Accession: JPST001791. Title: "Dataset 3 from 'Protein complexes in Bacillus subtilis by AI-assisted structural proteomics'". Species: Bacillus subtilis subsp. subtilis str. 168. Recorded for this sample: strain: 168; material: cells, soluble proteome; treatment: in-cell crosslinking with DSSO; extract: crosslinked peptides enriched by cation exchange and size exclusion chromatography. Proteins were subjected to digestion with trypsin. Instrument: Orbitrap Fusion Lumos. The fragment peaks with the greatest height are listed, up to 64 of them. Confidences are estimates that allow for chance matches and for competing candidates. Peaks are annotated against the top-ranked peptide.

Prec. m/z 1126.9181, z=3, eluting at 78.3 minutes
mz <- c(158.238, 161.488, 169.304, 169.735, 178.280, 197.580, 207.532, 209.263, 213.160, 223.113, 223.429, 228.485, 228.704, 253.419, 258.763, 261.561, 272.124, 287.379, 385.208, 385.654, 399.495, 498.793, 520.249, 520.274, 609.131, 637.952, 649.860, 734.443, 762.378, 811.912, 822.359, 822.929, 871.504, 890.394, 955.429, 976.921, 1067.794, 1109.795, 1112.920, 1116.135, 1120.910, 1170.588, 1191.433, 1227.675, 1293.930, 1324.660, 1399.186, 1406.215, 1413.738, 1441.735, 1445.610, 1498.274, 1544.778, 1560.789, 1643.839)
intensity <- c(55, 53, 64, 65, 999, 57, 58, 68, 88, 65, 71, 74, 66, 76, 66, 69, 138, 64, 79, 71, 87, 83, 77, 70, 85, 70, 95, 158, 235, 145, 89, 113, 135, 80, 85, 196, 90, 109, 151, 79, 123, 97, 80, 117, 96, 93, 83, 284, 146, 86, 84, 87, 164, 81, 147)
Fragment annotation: y6 at 734.443 | y7 at 871.504 | y10 at 1227.675 | y11^2 at 649.860 | y12 at 1413.738 | y13 at 1544.778 | y14 at 1643.839 | b3 at 272.124 | b4 at 385.208 | b15^2 at 762.378 | b16^2 at 811.912 | precursor-H2O^3 at 1120.910
Candidate: EAAILAGFEHVQGEAVIVMDADLQHPTYLLK, fairly high, 90%
Mods: none; Elemental formula: C153H240N38O46S; Calculated mass: 3377.7330 Da; Mass error: -0.1 ppm; Bonds covered: 11 of 30; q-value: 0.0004; Source protein: Putative glycosyltransferase CsbB (csbB, Q45539); Protein positions: 76-106; Taxon: Bacillus subtilis; Precursor neutral mass: 3377.732 Da; Order not shown by the fragments: E1-A3, L5-A15, D22-Q24, P26-K31